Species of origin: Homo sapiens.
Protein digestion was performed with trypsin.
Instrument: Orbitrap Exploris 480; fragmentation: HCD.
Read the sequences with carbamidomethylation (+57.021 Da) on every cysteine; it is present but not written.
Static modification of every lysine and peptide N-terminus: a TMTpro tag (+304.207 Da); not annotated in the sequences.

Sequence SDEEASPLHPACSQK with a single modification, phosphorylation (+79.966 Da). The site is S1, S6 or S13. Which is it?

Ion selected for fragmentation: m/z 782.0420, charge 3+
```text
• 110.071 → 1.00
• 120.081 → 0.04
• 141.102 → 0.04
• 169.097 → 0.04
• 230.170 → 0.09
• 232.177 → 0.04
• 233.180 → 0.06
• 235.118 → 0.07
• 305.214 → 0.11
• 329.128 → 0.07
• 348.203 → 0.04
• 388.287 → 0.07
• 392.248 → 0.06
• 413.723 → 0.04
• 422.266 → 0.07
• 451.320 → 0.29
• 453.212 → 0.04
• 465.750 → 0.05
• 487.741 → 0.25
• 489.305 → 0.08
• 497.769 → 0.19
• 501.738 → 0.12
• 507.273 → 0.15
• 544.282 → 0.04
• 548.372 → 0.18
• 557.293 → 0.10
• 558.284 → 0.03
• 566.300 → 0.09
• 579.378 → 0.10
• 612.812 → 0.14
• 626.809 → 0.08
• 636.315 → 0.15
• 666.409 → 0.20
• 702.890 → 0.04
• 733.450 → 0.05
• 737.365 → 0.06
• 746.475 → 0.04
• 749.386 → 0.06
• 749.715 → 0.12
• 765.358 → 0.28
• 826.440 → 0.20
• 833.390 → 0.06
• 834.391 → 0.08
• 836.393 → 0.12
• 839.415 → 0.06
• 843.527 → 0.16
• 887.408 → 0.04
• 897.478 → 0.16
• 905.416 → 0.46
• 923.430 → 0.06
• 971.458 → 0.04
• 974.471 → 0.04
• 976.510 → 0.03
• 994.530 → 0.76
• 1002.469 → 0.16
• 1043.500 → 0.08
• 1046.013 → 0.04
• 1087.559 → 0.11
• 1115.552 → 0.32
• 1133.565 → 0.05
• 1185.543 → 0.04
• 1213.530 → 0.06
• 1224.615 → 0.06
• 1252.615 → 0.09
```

S6 carries the modification: SDEEAS(ph)PLHPACSQK. Putting the modification on S6 matches b2 at 507.273, b3 at 636.315 and b4 at 765.358; putting it on S1 does not. Placement on S6 fits y3 at 666.409, y4 at 826.440 and y6 at 994.530; placement on S13 does not.

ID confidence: high, 99%
Peak annotations:
110.071  immonium H
141.102  internal-PA-CO
169.097  internal-PA
235.118  internal-HP
305.214  intact tag
329.128  internal-PAC
348.203  internal-PLH
392.248  b1
413.723  y4++
451.320  y1
497.769  y6++
507.273  b2
557.293  y7-H2O++
566.300  y7++
579.378  y2
626.809  b9-H3PO4++
636.315  b3
666.409  y3
737.365  a4
749.386  precursor-H3PO4+++
749.715  precursor-H3PO4+++ M+1
765.358  b4
826.440  y4
834.391  b13-H3PO4++
836.393  b5
897.478  y5
905.416  b6-H3PO4
994.530  y6
1002.469  b7-H3PO4
1115.552  b8-H3PO4
1213.530  b8
1252.615  b9-H3PO4